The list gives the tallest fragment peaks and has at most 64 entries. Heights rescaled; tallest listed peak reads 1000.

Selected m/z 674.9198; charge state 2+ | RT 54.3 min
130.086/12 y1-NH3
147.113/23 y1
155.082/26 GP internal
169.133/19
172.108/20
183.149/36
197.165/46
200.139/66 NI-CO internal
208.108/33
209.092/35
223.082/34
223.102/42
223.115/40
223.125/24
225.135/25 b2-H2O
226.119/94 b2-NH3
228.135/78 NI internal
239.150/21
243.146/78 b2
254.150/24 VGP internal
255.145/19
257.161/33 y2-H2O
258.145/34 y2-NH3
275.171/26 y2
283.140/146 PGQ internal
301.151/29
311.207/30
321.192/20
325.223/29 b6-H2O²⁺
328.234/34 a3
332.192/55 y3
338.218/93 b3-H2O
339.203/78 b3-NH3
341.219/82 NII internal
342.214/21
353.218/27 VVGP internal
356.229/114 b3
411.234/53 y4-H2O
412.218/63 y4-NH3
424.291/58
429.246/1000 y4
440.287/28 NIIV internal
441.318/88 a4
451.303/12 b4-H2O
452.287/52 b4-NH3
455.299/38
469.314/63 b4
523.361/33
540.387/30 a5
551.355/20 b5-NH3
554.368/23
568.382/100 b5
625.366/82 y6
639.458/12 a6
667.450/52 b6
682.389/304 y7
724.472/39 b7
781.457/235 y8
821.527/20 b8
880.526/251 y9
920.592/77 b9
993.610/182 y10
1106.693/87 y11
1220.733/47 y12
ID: KNIIVVGPVPGQK
Conf.: secure
Mods: none
Chemical formula: C62H109N17O16
Theoretical neutral mass: 1347.8238 Da
Bond coverage: 12 of 12
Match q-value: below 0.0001
Protein's organism: Cajanus cajan
Neutral mass: 1347.825 Da

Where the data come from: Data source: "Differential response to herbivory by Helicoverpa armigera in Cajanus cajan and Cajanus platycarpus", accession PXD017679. Sample species: Cajanus cajan. Sample details: material: leaf. Cleaved with trypsin. For these measurements the instrument was Q Exactive HF.